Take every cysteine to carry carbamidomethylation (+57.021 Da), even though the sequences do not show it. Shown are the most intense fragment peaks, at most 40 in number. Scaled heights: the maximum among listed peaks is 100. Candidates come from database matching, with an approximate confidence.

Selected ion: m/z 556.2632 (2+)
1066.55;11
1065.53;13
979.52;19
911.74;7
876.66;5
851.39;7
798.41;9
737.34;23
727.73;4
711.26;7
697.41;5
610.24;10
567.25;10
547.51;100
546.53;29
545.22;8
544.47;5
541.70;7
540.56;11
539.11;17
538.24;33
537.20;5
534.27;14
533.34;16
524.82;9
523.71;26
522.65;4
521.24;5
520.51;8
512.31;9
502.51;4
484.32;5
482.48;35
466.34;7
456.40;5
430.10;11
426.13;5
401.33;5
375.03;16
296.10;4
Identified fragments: y3 (375.03); y5 (545.22); precursor-H2O++ (547.51); b6 (567.25); b8 (737.34); b9 (851.39); b10 (979.52)
Rank 1: SPPPGMGLNQN (65%)

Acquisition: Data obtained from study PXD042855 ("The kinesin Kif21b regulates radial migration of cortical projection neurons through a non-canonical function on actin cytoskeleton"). Taxon: Mus musculus. Experimental condition: material: brain cortex; time: embryonic day 18. The peptides come from proteins digested with trypsin. Acquired on Orbitrap Exploris 480 with CID. Fragments were measured at unit resolution, so match them within 0.5 m/z.